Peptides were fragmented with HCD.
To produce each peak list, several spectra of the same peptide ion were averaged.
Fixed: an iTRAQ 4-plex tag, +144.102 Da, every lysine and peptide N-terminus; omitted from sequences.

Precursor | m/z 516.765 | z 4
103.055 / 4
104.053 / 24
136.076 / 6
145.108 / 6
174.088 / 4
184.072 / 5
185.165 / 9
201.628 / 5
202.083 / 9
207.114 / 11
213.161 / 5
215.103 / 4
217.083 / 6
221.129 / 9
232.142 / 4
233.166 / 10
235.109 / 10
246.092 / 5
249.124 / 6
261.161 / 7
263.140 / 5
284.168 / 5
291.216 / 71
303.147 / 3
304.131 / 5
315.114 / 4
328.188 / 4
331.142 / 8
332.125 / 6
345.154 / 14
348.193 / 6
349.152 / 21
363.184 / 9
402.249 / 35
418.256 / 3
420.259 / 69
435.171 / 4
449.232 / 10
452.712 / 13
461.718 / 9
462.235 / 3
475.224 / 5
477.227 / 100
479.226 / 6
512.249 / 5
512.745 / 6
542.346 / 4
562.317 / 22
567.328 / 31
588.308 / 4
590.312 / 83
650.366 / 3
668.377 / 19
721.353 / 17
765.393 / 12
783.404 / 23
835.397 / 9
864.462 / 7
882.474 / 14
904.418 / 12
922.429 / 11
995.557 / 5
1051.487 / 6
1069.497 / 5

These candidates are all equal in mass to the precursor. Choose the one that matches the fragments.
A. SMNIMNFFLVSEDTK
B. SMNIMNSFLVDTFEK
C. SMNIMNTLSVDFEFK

Answer: B

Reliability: 0.99
Fragment matches:
* 477.227 = b3
* 590.312 = b4
* 291.216 = y1
* 420.259 = y2
* 402.249 = y2-H2O
* 567.328 = y3
* 104.053 = immonium M
* 783.404 = y5
* 562.317 = a4
* 349.152 = internal NSF
* 668.377 = y4
* 721.353 = b5
* 882.474 = y6
* 904.418 = b7-H2O
* 765.393 = y5-H2O
* 207.114 = internal SF-CO
* 922.429 = b7
* 235.109 = internal SF
* 449.232 = a3
* 233.166 = internal FL-CO
* 363.184 = b2
* 221.129 = internal TF-CO
* 185.165 = internal LV-CO
* 202.083 = internal NS
* 835.397 = b6
* 331.142 = internal NSF-H2O
* 261.161 = internal FL
* 864.462 = y6-H2O
* 217.083 = internal DT
* 145.108 = intact tag
* 1051.487 = b8-H2O
* 348.193 = internal SFL
* 249.124 = internal TF
* 246.092 = internal MN
* 995.557 = y7
* 1069.497 = b8
* 184.072 = internal NS-H2O
* 201.628 = y2-H2O 2+
* 213.161 = internal LV
* 284.168 = y3 2+
* 232.142 = b1
* 215.103 = internal VD
* 174.088 = internal NS-CO
* 328.188 = internal LVD
* 650.366 = y4-H2O
* 462.235 = internal NSFL